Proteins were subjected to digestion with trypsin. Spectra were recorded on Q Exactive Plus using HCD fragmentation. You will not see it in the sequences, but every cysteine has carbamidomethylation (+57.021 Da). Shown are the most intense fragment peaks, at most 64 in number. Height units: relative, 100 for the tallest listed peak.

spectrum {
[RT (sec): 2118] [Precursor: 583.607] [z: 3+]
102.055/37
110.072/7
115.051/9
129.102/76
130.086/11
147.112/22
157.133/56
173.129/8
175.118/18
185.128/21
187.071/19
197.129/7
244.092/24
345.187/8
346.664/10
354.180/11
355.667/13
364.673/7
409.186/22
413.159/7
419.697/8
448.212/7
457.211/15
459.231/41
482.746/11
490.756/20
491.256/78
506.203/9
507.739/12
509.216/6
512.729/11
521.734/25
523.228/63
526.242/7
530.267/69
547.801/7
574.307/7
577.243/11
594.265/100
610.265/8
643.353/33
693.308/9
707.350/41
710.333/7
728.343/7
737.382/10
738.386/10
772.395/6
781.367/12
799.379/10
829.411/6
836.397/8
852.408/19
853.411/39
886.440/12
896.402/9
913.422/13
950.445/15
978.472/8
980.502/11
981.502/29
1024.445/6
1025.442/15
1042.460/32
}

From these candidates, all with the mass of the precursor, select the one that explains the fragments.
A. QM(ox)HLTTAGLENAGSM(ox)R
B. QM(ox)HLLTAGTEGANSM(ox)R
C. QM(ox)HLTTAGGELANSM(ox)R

C, peptide QM(ox)HLTTAGGELANSM(ox)R. Matched ions (b and y): 8 for A, 6 for B and 16 for C.

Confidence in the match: confident
Peaks accounted for:
175.118 y(1)
409.186 y(3)
523.228 y(4)
594.265 y(5)
707.350 y(6)
354.180 y(6)²⁺
836.397 y(7)
413.159 b(3)
526.242 b(4)
728.343 b(6)
364.673 b(6)²⁺
799.379 b(7)
913.422 b(9)
457.211 b(9)²⁺
1042.460 b(10)
521.734 b(10)²⁺
345.187 y(3)-CH4SO
459.231 y(4)-CH4SO
506.203 y(4)-NH3
530.267 y(5)-CH4SO
577.243 y(5)-NH3
643.353 y(6)-CH4SO
772.395 y(7)-CH4SO
829.411 y(8)-CH4SO
886.440 y(9)-CH4SO
509.216 b(4)-NH3
610.265 b(5)-NH3
710.333 b(6)-H2O
355.667 b(6)-H2O²⁺
781.367 b(7)-H2O
419.697 b(8)-H2O²⁺
448.212 b(9)-H2O²⁺
1024.445 b(10)-H2O
1025.442 b(10)-NH3
512.729 b(10)-H2O²⁺
115.051 int GG
157.133 int LA-CO
185.128 int LA
187.071 int GE
244.092 int GGE
102.055 Imm-E
110.072 Imm-H